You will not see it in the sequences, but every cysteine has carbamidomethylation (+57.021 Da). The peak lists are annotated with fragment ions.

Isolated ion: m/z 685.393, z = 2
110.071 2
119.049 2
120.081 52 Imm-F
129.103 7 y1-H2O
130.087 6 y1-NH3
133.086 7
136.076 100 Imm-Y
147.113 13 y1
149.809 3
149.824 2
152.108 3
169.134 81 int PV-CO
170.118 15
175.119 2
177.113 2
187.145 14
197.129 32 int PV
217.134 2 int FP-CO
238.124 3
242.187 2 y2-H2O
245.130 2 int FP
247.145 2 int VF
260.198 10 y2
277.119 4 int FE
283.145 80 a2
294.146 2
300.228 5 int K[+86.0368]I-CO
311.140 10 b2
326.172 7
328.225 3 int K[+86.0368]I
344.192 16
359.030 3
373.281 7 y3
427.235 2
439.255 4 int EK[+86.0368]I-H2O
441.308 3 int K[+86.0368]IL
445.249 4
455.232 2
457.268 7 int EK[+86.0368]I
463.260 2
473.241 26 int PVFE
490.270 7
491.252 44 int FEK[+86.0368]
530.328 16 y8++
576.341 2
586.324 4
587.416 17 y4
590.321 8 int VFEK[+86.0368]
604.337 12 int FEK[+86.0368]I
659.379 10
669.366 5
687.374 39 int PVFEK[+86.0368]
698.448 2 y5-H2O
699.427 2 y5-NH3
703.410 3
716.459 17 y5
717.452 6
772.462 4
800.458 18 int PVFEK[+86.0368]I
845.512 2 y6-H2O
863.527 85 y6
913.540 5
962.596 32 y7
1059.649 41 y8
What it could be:
1. YFPVFEK[+86.0368]ILK	90%
Matched intensity: 85% | Cleavages seen: 8 of 9 | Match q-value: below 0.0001 | From protein: Glutathione S-transferase A4 (Gsta4, P24472) | Location: 132-141 | Protein's organism: Mus musculus | Observed mass: 1368.771 Da | Order taken from the database: Y1-F2

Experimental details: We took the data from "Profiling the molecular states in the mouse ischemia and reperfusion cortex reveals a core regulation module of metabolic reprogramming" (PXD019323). The biological source of the sample is Mus musculus. The digesting enzyme was trypsin. Acquisition details: instrument Q Exactive Plus, fragmentation HCD.